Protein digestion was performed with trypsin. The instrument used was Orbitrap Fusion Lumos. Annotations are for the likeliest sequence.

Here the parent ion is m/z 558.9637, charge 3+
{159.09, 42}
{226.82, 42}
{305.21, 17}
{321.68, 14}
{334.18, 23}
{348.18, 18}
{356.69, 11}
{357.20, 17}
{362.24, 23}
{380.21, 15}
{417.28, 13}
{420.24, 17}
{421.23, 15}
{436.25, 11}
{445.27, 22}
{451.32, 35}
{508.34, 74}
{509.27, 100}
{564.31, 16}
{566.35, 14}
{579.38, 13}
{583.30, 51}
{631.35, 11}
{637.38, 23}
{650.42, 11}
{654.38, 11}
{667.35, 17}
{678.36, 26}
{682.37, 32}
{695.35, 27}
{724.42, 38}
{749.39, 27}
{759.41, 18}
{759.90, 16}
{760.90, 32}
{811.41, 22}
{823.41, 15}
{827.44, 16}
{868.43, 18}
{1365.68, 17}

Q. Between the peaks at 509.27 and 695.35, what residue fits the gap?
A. The gap comes to 186.08. The residue that fits is tryptophan (W), residue mass 186.08.

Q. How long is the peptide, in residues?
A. The peptide is 9 residues long.

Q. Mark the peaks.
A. 509.27 = b2 | 508.34 = y2 | 159.09 = immonium W | 724.42 = y4 | 451.32 = y1 | 695.35 = b3 | 362.24 = b1 | 637.38 = y3 | 445.27 = b2-CH4SO | 759.41 = b4-CH4SO | 305.21 = intact tag | 667.35 = a3 | 823.41 = b4 | 631.35 = b3-CH4SO

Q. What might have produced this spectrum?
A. (tmtpro)-GM(ox)WQQSEGK(tmtpro) (very high)

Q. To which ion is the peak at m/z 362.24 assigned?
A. The ion b1 accounts for m/z 362.24: the first residue (G), charge 1+.

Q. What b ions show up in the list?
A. b1, b2, b3 and b4.